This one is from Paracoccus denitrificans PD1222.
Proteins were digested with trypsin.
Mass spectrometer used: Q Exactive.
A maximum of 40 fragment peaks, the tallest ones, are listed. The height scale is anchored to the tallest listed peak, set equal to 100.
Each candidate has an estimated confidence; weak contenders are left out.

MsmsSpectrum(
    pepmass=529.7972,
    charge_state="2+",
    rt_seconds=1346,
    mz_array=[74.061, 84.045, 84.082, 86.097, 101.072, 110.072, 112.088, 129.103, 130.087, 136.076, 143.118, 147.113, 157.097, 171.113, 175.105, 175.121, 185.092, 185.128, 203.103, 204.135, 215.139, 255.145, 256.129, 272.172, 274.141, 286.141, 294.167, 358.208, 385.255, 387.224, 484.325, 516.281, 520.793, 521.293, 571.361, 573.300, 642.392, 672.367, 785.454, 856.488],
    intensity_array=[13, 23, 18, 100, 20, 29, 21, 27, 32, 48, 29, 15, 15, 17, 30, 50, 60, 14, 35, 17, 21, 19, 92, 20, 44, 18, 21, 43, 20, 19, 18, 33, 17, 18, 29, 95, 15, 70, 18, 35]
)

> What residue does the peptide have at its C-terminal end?
Residue: lysine (K).

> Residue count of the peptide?
The peptide is 12 residues long.

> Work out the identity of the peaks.
86.097 (immonium L/I) | 573.300 (y_7) | 256.129 (b_3-H2O) | 672.367 (y_8) | 185.092 (b_2-H2O) | 274.141 (b_3) | 203.103 (b_2) | 856.488 (y_10) | 516.281 (y_6) | 130.087 (y_1-NH3) | 175.105 (a_2) | 129.103 (y_1-H2O) | 387.224 (b_4) | 785.454 (y_9) | 84.082 (immonium K-NH3) | 521.293 (precursor-H2O²⁺ 13C) | 204.135 (y_2) | 520.793 (precursor-H2O²⁺) | 157.097 (int. VG) | 147.113 (y_1) | 185.128 (int. AL) | 74.061 (a_1)

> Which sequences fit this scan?
TTALVGPSGAGK, probability 0.99
Probably co-isolated: RHYEQDDASVLPR/3 at m/z 529.26, with 175.121 (y_1) | 272.172 (y_2) | 294.167 (b_2) | 385.255 (y_3) | 484.325 (y_4) | 571.361 (y_5) | 642.392 (y_6)